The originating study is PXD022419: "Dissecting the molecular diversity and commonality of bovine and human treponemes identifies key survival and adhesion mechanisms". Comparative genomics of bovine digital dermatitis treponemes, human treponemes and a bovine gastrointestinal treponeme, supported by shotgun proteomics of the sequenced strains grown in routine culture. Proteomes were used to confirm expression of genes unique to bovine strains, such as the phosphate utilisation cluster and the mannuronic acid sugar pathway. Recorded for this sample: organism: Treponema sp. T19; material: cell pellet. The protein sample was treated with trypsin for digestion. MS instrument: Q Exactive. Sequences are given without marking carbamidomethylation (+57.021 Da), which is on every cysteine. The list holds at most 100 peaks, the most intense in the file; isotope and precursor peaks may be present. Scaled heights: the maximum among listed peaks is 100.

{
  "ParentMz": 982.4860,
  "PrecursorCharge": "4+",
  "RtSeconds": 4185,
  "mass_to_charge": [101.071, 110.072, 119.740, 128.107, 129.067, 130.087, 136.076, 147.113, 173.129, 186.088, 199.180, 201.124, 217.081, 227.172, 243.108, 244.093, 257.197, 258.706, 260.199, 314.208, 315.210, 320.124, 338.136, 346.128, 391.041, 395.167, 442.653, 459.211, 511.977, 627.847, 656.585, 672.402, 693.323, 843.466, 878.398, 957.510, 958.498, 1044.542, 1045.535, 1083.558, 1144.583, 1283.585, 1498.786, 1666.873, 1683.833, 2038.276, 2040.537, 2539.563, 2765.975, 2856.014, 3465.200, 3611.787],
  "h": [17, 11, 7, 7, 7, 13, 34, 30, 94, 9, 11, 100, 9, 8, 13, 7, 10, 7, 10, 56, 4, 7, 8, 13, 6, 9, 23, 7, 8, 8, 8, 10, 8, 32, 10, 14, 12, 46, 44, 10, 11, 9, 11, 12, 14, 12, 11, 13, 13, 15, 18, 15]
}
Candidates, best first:
* TVLLTDEYAGQDGASQSLADAHPSADAVVSNGNANQVIK - 60%
* none of these - 40%
Measured neutral mass: 3925.915 Da
Peak assignments: 101.071 [Q immonium] | 110.072 [H immonium] | 129.067 [internal AG] | 130.087 [y1-NH3] | 136.076 [Y immonium] | 147.113 [y1] | 173.129 [a2] | 186.088 [internal GQ] | 201.124 [b2] | 217.081 [internal TD] | 243.108 [internal NQ] | 244.093 [internal QD] | 260.199 [y2] | 314.208 [b3] | 315.210 [b3 iso1] | 395.167 [internal ADAH] | 459.211 [internal LTDE] | 672.402 [y6] | 843.466 [y8] | 957.510 [y9] | 1044.542 [y10]